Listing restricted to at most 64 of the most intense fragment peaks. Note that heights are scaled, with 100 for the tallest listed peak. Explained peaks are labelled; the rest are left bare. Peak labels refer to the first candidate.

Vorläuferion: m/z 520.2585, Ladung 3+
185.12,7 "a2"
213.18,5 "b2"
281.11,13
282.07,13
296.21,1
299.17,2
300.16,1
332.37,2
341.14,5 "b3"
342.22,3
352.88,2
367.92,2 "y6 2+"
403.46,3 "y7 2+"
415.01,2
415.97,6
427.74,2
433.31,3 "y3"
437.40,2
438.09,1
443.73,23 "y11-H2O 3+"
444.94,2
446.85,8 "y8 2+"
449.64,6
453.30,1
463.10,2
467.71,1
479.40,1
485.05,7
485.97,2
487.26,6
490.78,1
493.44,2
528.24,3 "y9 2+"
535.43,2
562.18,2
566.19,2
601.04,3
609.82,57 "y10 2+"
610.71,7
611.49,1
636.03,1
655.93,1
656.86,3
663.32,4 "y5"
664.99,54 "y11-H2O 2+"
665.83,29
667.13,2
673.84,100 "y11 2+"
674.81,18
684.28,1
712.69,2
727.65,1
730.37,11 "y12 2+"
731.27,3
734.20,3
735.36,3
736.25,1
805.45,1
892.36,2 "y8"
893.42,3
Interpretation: VLQYYSAATEHDR[Label:13C(6)] (0.99)
PTMs: a heavy SILAC label on R13
Molecular formula: C62[13C]6H101N19O23
Precursor error: +1.1 ppm
Protein match: Serine/threonine-protein kinase mTOR (MTOR, P42345)
Protein's organism: Homo sapiens
Precursor neutral mass: 1557.754 Da
Residues the ladder does not order: T9-E10, H11-R13

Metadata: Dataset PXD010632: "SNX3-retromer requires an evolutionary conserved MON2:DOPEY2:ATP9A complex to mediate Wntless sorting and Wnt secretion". Taxonomy: Homo sapiens. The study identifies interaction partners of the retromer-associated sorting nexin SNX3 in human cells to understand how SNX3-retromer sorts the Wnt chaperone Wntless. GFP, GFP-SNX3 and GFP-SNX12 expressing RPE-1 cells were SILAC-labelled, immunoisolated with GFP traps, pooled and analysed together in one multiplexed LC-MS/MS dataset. The sample: strain: RPE-1; material: cell lysate; extract: GFP nanotrap immunoprecipitation; silac channels: GFP (light), GFP-SNX3 (medium), GFP-SNX12 (heavy). Protein cleavage by trypsin. Instrument: LTQ Orbitrap Velos (fragmentation by CID). Expect fragment mass errors of up to 0.5 m/z.